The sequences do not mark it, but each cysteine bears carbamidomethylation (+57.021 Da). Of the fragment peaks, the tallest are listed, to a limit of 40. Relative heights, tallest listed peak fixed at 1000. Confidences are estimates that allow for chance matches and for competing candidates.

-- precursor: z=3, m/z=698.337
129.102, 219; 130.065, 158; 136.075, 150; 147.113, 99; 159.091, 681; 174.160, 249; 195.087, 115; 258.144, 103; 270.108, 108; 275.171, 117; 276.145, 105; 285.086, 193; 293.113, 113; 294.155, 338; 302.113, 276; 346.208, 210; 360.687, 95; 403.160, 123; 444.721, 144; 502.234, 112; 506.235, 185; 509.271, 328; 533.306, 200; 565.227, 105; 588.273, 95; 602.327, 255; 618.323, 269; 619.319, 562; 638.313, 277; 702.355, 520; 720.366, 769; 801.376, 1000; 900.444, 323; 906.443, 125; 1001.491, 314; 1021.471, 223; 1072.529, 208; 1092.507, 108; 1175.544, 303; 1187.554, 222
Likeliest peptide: HGVPDLTWDATVYEYAQK
Estimated confidence: 99%
Competing matches: n/a
Elemental formula: C96H137N23O30 | Monoisotopic mass: 2091.9902 Da | Matched intensity: 85% | Cleavages seen: 15 of 17 | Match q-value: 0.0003 | Species: Candida albicans
Peak identities:
129.102, 219 "y1-H2O+"; 130.065, 158 "?"; 136.075, 150 "Imm-Y"; 147.113, 99 "y1+"; 159.091, 681 "Imm-W"; 174.160, 249 "?"; 195.087, 115 "b2+"; 258.144, 103 "y2-NH3+"; 270.108, 108 "?"; 275.171, 117 "y2+"; 276.145, 105 "b3-H2O+"; 285.086, 193 "?"; 293.113, 113 "YE internal"; 294.155, 338 "b3+"; 302.113, 276 "WD internal"; 346.208, 210 "y3+"; 360.687, 95 "b7++"; 403.160, 123 "TWD internal"; 444.721, 144 "b8-H2O++"; 502.234, 112 "b9-H2O++"; 506.235, 185 "b5+"; 509.271, 328 "y4+"; 533.306, 200 "?"; 565.227, 105 "?"; 588.273, 95 "b11-H2O++"; 602.327, 255 "?"; 618.323, 269 "?"; 619.319, 562 "b6+"; 638.313, 277 "y5+"; 702.355, 520 "b7-H2O+"; 720.366, 769 "b7+"; 801.376, 1000 "y6+"; 900.444, 323 "y7+"; 906.443, 125 "b8+"; 1001.491, 314 "y8+"; 1021.471, 223 "b9+"; 1072.529, 208 "y9+"; 1092.507, 108 "b10+"; 1175.544, 303 "b11-H2O+"; 1187.554, 222 "y10+"

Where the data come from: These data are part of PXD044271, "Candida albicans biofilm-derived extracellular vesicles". The sample was taken from Candida albicans. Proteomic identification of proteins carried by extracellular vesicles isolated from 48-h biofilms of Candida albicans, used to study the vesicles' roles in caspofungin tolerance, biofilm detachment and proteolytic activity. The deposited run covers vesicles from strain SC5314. Biofilm EVs (20 µg protein) lysed in SDS with sonication, TCA precipitated, SP3 bead cleanup, DTT/IAA, Trypsin/Lys-C digestion; nanoLC (PepMap C18) coupled to Q Exactive, data-dependent MS/MS, Mascot search against Swiss-Prot Fungi. Recorded for this sample: strain: SC5314; material: biofilm-derived extracellular vesicles; medium: RPMI 1640 with HEPES; time: 48 h biofilm growth. Proteins were subjected to digestion with trypsin. Source instrument: Q Exactive HF.